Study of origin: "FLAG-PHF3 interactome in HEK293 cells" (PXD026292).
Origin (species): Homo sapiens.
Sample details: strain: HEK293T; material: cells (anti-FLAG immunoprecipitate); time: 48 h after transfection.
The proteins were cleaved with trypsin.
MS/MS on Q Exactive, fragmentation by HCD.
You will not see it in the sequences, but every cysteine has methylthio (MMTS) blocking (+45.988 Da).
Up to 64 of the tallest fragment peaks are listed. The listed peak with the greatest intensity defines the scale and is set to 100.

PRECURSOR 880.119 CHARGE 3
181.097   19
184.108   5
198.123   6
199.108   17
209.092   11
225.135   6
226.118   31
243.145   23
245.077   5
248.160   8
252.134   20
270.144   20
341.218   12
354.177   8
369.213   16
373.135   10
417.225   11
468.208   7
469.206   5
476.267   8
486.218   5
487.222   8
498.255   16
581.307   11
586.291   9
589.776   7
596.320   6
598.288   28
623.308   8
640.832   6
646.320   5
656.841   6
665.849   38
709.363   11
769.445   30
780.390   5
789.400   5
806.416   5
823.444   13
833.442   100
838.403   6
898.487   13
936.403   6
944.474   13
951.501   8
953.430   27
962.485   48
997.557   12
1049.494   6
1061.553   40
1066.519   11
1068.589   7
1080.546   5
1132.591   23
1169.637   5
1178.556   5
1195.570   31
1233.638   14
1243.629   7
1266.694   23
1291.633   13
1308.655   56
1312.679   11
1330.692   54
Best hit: NKPQQNLQEDLPTAVEPLM(+15.99)EVTK
Est. probability: 99%
Other candidates: none
PTMs: oxidation on M19
Calculated mass: 2637.3320 Da
Explained intensity: 88%
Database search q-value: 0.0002
Source protein: PHD finger protein 3 (PHF3, Q92576)
Protein positions: 1411-1433
Species: Homo sapiens
Precursor neutral mass: 2637.335 Da
Fragment assignments: int PT-H2O at 181.097 | int PT at 199.108 | b2-H2O at 225.135 | b2-NH3 at 226.118 | b2 at 243.145 | int ED at 245.077 | y2 at 248.160 | int PTA-H2O at 252.134 | int PTA at 270.144 | int PQQ at 354.177 | int PTAV at 369.213 | int QED at 373.135 | y7(2+) at 417.225 | y4 at 476.267 | int LQED at 486.218 | int EPLM(+15.99) at 487.222 | int PTAVE at 498.255 | int PQQNL at 581.307 | int PLM(+15.99)EV at 586.291 | b10-NH3(2+) at 589.776 | b5 at 596.320 | b10(2+) at 598.288 | y5 at 623.308 | b11-NH3(2+) at 646.320 | y12-H2O(2+) at 656.841 | y12(2+) at 665.849 | int PQQNLQ at 709.363 | y7-CH4SO at 769.445 | b14-H2O(2+) at 780.390 | b14(2+) at 789.400 | b7-NH3 at 806.416 | b7 at 823.444 | y7 at 833.442 | y8-CH4SO at 898.487 | y8-H2O at 944.474 | b8 at 951.501 | y8 at 962.485 | y9-CH4SO at 997.557 | y9 at 1061.553 | y10-CH4SO at 1068.589 | b9 at 1080.546 | y10 at 1132.591 | y11-CH4SO at 1169.637 | b10 at 1195.570 | y11 at 1233.638 | y12-CH4SO at 1266.694 | b11-NH3 at 1291.633 | b11 at 1308.655 | y12-H2O at 1312.679 | y12 at 1330.692